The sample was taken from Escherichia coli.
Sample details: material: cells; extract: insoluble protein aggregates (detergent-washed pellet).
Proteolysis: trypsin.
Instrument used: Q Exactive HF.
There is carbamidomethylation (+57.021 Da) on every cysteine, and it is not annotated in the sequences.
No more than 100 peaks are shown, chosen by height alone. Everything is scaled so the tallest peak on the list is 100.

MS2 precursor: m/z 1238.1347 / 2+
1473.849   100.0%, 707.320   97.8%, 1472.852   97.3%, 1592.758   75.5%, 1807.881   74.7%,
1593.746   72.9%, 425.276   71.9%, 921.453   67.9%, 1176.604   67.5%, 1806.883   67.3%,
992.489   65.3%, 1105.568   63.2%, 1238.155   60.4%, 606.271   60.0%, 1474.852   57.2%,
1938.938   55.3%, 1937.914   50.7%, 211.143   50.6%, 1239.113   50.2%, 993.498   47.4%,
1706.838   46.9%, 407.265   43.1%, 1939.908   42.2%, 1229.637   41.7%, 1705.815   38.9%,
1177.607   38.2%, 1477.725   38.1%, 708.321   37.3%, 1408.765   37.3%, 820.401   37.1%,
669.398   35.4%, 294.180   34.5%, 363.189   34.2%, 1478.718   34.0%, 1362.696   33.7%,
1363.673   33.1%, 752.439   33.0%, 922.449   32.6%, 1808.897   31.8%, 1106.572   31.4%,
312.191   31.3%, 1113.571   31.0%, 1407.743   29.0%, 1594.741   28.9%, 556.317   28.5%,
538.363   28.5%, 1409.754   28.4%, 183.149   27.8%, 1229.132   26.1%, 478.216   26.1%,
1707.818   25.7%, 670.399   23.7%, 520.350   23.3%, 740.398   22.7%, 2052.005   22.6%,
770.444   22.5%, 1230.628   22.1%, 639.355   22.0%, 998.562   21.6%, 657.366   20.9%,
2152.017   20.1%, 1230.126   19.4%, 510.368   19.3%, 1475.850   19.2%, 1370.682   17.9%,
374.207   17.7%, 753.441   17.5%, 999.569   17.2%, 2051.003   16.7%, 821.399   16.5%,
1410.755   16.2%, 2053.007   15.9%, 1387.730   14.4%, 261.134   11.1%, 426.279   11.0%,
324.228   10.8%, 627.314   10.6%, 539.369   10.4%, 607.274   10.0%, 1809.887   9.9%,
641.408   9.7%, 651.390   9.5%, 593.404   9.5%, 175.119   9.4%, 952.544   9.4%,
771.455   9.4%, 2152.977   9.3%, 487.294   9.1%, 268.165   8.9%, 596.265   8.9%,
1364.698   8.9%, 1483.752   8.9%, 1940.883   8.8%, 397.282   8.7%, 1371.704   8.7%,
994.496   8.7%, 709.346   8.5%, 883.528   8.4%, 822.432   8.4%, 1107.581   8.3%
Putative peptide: LPLTLMTLDDWALATITGADSEK (0.99)
Elemental formula: C110H179N25O37S
Calculated mass: 2474.2614 Da
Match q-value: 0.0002
Protein match: tRNA-modifying protein YgfZ (ygfZ, Q8XD41)
Position in protein: 17-39
Taxon: Escherichia coli
Order taken from the database: L1-P2, G18-A19, S21-K23
Marked peaks:
mz,ion
183.149,a2
211.143,b2
294.180,int(PLT-H2O)
312.191,int(PLT)
324.228,b3
363.189,y3
397.282,a4
407.265,b4-H2O
425.276,b4
426.279,b4 13C
478.216,y4
510.368,a5
520.350,b5-H2O
538.363,b5
539.369,b5 13C
556.317,int(PLTLM)
606.271,y6
607.274,y6 13C
641.408,a6
651.390,b6-H2O
657.366,int(PLTLMT)
669.398,b6
670.399,b6 13C
707.320,y7
708.321,y7 13C
752.439,b7-H2O
753.441,b7-H2O 13C
770.444,b7
771.455,b7 13C
820.401,y8
821.399,y8 13C
883.528,b8
921.453,y9
922.449,y9 13C
992.489,y10
993.498,y10 13C
994.496,y10 13C2
998.562,b9
999.569,b9 13C
1105.568,y11
1106.572,y11 13C
1107.581,y11 13C2
1113.571,b10
1176.604,y12
1177.607,y12 13C
1229.132,parent-H2O^2
1229.637,parent-H2O^2 13C
1362.696,y13
1370.682,b12
1477.725,y14
1478.718,y14 13C
1592.758,y15
1705.815,y16
1806.883,y17
1807.881,y17 13C
1808.897,y17 13C2
1809.887,y17 13C3
1937.914,y18
2051.003,y19
2052.005,y19 13C
2053.007,y19 13C2
2152.017,y20